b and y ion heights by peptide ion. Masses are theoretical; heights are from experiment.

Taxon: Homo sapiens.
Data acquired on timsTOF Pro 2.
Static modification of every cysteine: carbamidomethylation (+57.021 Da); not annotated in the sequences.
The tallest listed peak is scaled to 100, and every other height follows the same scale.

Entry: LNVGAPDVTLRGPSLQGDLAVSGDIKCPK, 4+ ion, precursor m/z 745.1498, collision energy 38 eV
(228.134,42) (b2)
(327.203,100) (b3)
(384.224,45) (b4)
(404.196,34) (y3)
(409.215,70) (y7(2+))
(455.261,20) (b5)
(502.266,52) (y9(2+))
(532.291,38) (y4)
(537.784,91) (y10(2+))
(568.825,61) (b11(2+))
(645.375,15) (y5)
(680.350,53) (y13(2+))
(744.380,84) (y14(2+))
(745.920,78) (b15(2+))
(760.402,61) (y6)
(809.949,14) (b16(2+))
(817.424,39) (y7)
(895.973,60) (b18(2+))
(904.456,43) (y8)
(921.475,52) (y18(2+))
(1003.524,47) (y9)
(1037.568,36) (b21(2+))
(1074.561,23) (y10)
(1106.591,58) (y21(2+))
(1213.639,47) (y23(2+))
(1359.694,7) (y13)

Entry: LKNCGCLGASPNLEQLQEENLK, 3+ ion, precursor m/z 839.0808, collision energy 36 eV
(516.260,48) (b4)
(573.281,57) (b5)
(622.330,60) (y10(2+))
(636.795,50) (b12(2+))
(693.337,75) (b13(2+))
(727.878,100) (y12(2+))
(760.384,67) (y6)
(771.394,60) (y13(2+))
(806.912,62) (y14(2+))
(873.468,54) (y7)
(903.418,7) (b8)
(1001.526,41) (y8)
(1061.487,37) (b10)
(1130.569,38) (y9)
(1514.709,8) (b14)

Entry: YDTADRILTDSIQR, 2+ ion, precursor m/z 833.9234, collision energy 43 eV
(503.294,72) (y4)
(566.209,73) (b5)
(618.321,100) (y5)
(719.368,39) (y6)
(832.452,40) (y7)
(835.394,28) (b7)
(945.536,16) (y8)
(1164.553,21) (b10)
(1251.585,17) (b11)
(1364.669,56) (b12)
(1492.728,16) (b13)